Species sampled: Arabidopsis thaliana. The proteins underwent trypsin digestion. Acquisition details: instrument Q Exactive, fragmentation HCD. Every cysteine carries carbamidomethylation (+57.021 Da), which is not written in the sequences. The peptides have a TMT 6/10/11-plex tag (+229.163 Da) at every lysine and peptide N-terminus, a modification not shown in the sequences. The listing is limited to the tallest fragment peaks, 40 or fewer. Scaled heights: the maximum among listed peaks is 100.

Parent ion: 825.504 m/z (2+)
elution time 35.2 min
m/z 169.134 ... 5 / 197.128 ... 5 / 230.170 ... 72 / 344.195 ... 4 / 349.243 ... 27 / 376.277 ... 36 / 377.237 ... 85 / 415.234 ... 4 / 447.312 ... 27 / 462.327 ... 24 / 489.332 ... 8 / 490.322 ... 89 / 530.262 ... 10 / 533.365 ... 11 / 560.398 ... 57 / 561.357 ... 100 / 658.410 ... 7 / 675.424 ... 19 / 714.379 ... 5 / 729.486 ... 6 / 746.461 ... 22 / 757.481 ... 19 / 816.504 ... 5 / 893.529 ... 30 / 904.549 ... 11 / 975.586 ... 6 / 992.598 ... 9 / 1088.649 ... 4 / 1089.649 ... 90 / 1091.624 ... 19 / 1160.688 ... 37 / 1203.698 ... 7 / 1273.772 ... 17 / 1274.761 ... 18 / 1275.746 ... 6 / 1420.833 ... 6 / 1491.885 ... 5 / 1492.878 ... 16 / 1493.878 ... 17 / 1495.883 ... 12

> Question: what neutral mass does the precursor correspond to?
With 1.00728 as the proton mass, (m/z − 1.00728) × 2 = 1648.993 Da.

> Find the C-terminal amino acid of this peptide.
Lysine, i.e. K.

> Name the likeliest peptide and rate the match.
1) FIAPVFADLAK (confidence 99%)

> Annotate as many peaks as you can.
169.134 (int PV-CO); 197.128 (int PV); 230.170 (whole tag); 344.195 (int PVF); 349.243 (a1+); 376.277 (y1+); 377.237 (b1+); 415.234 (int APVF); 447.312 (y2+); 462.327 (a2+); 490.322 (b2+); 530.262 (int PVFAD); 533.365 (a3+); 560.398 (y3+); 561.357 (b3+); 658.410 (b4+); 675.424 (y4+); 729.486 (a5+); 746.461 (y5+); 757.481 (b5+); 816.504 (p-H2O++); 893.529 (y6+); 904.549 (b6+); 975.586 (b7+); 992.598 (y7+); 1089.649 (y8+); 1160.688 (y9+); 1203.698 (b9+); 1273.772 (y10+)

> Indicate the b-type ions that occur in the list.
b1, b2, b3, b4, b5, b6, b7 and b9.

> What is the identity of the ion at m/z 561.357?
Ion b3+ is the peak at m/z 561.357: the first 3 residues (FIA), charge 1+.

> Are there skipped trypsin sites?
No missed sites.